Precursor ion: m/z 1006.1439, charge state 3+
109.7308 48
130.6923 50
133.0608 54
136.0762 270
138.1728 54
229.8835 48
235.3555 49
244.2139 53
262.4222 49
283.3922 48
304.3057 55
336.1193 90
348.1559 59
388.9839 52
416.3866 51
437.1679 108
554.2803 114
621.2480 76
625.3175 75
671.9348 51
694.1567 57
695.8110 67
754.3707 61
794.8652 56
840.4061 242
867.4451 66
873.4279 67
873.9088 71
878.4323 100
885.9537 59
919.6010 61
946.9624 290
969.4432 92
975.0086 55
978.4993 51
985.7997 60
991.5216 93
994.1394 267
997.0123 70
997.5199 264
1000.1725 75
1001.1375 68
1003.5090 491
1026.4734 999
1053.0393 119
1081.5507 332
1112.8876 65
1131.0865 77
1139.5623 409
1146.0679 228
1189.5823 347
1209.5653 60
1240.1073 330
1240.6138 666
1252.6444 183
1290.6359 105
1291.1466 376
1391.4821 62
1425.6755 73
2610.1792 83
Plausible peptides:
1. YGDTTTSEGVLFATYSALIGESQAGGQHR 0.90
Mods: none; Calculated mass: 3015.4210 Da; Precursor mass error: -3.7 ppm; Matched intensity: 65%; Protein: Protein strawberry notch homolog 2 (SBNO2, Q9Y2G9); Measured neutral mass: 3015.410 Da; Order not fixed by the main ion series: Y1-D3, A13-A17, S22-Q23, G25-R29
Fragment ions: 554.2803 is y5; 625.3175 is y6; 840.4061 is y8; 969.4432 is y9; 1026.4734 is y10; 1139.5623 is y11; 1252.6444 is y12; 873.4279 is y17²⁺; 946.9624 is y18²⁺; 1003.5090 is y19²⁺; 1053.0393 is y20²⁺; 1081.5507 is y21²⁺; 1146.0679 is y22²⁺; 1189.5823 is y23²⁺; 1240.1073 is y24²⁺; 1290.6359 is y25²⁺; 336.1193 is b3; 437.1679 is b4; 621.2480 is b6-H2O; 1425.6755 is b14-H2O; 136.0762 is immonium Y; 1240.6138 is y24²⁺ iso1

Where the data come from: The biological source of the sample is Homo sapiens. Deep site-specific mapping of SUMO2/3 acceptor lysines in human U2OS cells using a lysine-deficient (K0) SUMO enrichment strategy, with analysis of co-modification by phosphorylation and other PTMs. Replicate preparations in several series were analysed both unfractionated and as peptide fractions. Experimental condition: strain: U2OS; material: cells; method: Q Exactive HF; fraction: F5. Digested with trypsin. The method of fragmentation was HCD.